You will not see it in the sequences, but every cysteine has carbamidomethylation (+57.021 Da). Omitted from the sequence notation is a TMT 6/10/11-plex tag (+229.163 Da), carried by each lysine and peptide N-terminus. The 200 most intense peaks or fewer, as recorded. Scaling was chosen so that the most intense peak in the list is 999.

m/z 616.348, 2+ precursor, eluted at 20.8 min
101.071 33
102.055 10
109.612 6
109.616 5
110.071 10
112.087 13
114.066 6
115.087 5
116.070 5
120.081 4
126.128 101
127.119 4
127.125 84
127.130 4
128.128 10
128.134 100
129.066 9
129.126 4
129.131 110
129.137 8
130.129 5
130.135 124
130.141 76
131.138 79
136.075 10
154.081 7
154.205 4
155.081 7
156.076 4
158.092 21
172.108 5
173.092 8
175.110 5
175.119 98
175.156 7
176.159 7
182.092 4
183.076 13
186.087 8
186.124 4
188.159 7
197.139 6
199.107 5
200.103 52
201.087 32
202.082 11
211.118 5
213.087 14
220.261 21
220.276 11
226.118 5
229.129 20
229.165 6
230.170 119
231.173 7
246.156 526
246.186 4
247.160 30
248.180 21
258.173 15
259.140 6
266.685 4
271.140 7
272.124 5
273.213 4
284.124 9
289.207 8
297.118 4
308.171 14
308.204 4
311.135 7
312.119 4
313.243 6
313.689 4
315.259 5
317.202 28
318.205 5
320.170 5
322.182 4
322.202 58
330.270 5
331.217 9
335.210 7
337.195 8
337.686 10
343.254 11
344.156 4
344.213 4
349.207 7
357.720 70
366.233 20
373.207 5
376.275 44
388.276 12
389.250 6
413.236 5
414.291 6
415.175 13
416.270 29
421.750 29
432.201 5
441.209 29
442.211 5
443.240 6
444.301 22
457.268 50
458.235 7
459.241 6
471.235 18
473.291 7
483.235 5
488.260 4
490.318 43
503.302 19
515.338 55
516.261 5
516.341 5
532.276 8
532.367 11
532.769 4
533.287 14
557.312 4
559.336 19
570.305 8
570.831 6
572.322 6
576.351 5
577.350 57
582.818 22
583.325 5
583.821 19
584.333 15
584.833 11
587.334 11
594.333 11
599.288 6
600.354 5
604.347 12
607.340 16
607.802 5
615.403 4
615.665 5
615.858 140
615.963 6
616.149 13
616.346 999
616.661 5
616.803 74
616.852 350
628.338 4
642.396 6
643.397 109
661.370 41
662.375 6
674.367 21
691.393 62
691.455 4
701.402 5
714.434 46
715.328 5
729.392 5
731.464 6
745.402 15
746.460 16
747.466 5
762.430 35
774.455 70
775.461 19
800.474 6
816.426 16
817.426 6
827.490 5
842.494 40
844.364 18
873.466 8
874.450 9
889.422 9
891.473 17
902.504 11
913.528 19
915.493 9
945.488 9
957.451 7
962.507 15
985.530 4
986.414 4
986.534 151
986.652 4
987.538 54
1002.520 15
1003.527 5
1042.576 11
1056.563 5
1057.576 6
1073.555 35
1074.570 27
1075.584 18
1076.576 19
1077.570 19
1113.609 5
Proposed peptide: SVSTGLPDAR
Confidence in the match: high, 99%
Chemical formula: C49[13C]4H91N14[15N]O18; Calculated monoisotopic mass: 1230.6771 Da; From protein: Exodeoxyribonuclease III (xth, A0A6P1ZCX0); Species: Oceanidesulfovibrio marinus; Neutral mass: 1230.681 Da; Peptide ends: one end was not made by the enzyme; Order taken from the database: P7-D8
Assignments:
* 112.087 = imm R-NH3
* 126.128 = tag reporter
* 127.119 = tag reporter
* 127.125 = tag reporter
* 127.130 = tag reporter
* 128.128 = tag reporter
* 128.134 = tag reporter
* 129.126 = tag reporter
* 129.131 = tag reporter
* 129.137 = tag reporter
* 130.129 = tag reporter
* 130.135 = tag reporter
* 130.141 = tag reporter
* 131.138 = tag reporter
* 158.092 = y1-NH3
* 175.119 = y1
* 229.129 = y2-NH3
* 230.170 = whole tag
* 231.173 = whole tag 13C
* 246.156 = y2
* 247.160 = y2 13C
* 284.124 = PDA internal
* 289.207 = a1
* 317.202 = b1
* 318.205 = b1 13C
* 344.156 = y3-NH3
* 388.276 = a2
* 416.270 = b2
* 441.209 = y4-NH3
* 442.211 = y4-NH3 13C
* 458.235 = y4
* 503.302 = b3
* 576.351 = a4
* 604.347 = b4
* 607.340 = p-H2O++
* 616.346 = p++
* 616.852 = p++ 13C
* 628.338 = y6
* 661.370 = b5
* 662.375 = b5 13C
* 729.392 = y7
* 746.460 = a6
* 747.466 = a6 13C
* 774.455 = b6
* 775.461 = b6 13C
* 816.426 = y8
* 817.426 = y8 13C
* 915.493 = y9
* 986.534 = b8
* 987.538 = b8 13C
* 1057.576 = b9

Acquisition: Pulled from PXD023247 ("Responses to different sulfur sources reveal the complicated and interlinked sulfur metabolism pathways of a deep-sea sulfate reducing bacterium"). The sample originates from Oceanidesulfovibrio marinus. The sample: run type: fraction series; strain: CS1; material: cells. Cleavage enzyme: trypsin. MS2 spectra: HCD, acquired on Q Exactive Plus.